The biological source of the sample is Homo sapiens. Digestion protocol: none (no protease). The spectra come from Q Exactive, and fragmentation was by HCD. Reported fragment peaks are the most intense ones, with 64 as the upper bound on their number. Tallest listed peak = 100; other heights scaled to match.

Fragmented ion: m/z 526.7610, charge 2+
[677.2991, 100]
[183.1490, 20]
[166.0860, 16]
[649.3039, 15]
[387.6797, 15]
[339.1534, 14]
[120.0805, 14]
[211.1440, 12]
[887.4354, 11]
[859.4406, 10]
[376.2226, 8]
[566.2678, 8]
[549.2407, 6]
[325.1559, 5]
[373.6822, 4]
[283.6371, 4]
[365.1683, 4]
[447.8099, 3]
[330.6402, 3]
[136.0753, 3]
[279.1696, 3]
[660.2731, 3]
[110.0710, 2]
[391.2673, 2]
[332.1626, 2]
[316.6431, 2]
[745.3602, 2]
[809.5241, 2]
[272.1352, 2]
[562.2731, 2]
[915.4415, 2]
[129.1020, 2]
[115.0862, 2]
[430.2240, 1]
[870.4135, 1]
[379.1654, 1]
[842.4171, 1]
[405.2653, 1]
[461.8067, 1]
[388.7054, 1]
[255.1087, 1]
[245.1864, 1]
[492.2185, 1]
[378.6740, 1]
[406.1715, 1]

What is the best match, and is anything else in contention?
DRYGGQPLF (secure, 99%)

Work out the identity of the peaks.
166.0860 → y1
279.1696 → y2
376.2226 → y3
272.1352 → b2
492.2185 → b4
549.2407 → b5
677.2991 → b6
339.1534 → b6^2+
387.6797 → b7^2+
887.4354 → b8
255.1087 → b2-NH3
660.2731 → b6-NH3
330.6402 → b6-NH3^2+
378.6740 → b7-H2O^2+
379.1654 → b7-NH3^2+
870.4135 → b8-NH3
649.3039 → a6
859.4406 → a8
183.1490 → internal-PL-CO
211.1440 → internal-PL
406.1715 → internal-YGGQ
120.0805 → F immonium
136.0753 → Y immonium